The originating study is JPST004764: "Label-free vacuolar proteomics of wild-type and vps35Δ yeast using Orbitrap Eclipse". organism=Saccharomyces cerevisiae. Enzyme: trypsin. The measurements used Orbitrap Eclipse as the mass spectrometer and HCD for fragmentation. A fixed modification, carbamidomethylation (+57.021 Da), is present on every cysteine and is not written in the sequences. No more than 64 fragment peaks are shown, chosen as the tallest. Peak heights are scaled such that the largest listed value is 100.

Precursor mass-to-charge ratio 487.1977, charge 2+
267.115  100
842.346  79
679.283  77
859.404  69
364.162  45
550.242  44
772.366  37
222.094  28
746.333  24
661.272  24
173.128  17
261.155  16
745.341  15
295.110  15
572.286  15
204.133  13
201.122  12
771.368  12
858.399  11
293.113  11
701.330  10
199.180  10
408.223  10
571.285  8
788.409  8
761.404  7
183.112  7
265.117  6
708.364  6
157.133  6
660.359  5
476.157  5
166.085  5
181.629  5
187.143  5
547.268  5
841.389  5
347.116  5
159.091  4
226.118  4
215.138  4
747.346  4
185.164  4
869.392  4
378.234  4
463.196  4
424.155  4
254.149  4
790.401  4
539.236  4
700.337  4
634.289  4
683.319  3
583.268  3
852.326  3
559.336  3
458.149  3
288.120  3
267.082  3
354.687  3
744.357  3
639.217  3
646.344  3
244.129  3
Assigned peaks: 204.133 (y2 +GK), 364.162 (y3 +C), 550.242 (y4 +W), 679.283 (y5 +E), 842.346 (y6 +Y), 295.110 (b2 +MY), 424.155 (b3 +E), 661.272 (y5-H2O), 267.115 (a2), 265.117 (internal YE-CO), 293.113 (internal YE), 347.116 (internal WC), 458.149 (internal EWC-H2O), 476.157 (internal EWC), 639.217 (internal YEWC), 159.091 (W immonium)
First choice: MYEWCGK
P(correct): 98%
Theoretical neutral mass: 972.3834 Da
Precursor error: -2.6 ppm
Explained intensity: 50%
Backbone bonds with an ion: 5 of 6
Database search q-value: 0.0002
Protein: 1,3-beta-glucanosyltransferase GAS1 (GAS1, P22146)
Position in protein: 230-236
Observed mass: 972.381 Da